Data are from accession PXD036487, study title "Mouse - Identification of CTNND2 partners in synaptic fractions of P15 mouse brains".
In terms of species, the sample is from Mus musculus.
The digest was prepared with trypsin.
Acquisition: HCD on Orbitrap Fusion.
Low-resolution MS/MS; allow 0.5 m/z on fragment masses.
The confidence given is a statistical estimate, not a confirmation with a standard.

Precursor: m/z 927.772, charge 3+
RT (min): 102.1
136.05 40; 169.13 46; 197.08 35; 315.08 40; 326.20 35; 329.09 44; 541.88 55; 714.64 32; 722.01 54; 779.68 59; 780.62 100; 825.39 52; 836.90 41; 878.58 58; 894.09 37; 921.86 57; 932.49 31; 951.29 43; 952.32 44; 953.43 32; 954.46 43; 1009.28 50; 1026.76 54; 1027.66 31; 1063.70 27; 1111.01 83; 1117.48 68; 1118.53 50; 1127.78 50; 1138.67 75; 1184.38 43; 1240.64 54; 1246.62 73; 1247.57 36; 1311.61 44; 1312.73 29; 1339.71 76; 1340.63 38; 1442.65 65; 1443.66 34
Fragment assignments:
1339.71  b11
1246.62  y9
1117.48  y8
1442.65  y11
921.86  p-H2O^3
722.01  y11^2
1240.64  b10
825.39  y6
1118.53  y8+i
329.09  y3
954.46  y7
136.05  Imm-Y
1340.63  b11+i
1247.57  y9+i
1443.66  y11+i
Match: YLDYRPLTDCVPVEYEFYWGPR
Conf.: 0.90
Modifications: none | Calculated monoisotopic mass: 2780.2945 Da | Intensity explained: 40% | Backbone bonds with an ion: 7 of 21 | Source protein: Melanoma-associated antigen E1 (Magee1, Q6PCZ4) | Species: Mus musculus